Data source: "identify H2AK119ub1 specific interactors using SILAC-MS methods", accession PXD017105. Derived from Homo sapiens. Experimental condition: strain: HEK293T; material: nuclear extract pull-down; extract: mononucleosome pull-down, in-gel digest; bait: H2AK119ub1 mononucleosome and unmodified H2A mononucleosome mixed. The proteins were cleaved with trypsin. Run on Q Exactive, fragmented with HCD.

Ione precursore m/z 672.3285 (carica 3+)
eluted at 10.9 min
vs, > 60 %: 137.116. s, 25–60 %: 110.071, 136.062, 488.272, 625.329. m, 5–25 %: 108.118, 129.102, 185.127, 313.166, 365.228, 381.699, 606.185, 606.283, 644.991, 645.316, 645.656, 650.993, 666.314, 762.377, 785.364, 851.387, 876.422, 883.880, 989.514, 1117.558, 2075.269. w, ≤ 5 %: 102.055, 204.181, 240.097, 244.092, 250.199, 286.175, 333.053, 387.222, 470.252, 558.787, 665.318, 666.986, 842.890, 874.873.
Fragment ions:
y1: 185.13
y2: 286.18
y3: 387.22
y4: 488.27
y5: 625.33
y5(2+): 313.17
y6: 762.38
y6(2+): 381.70
y7: 876.42
y8: 989.51
y9: 1117.56
b2: 250.20
b3: 365.23
y4-H2O: 470.25
y14-NH3(2+): 874.87
p-CH4SO(3+): 650.99
p-H2O(3+): 666.31
int(DQ): 244.09
immonium E: 102.06
immonium H: 110.07
Likeliest peptide: K(+8.01)LDQEM(+15.99)EQLNHHTTTR(+10.01)
Reliability: 0.99
Elemental formula: C69[13C]12H133N21[15N]6O30S; Calculated monoisotopic mass: 2013.9657 Da; Intensity explained: 49%; Bonds covered: 11 of 15; Protein's organism: Homo sapiens; Order not fixed by the main ion series: K1-L2, Q4-E7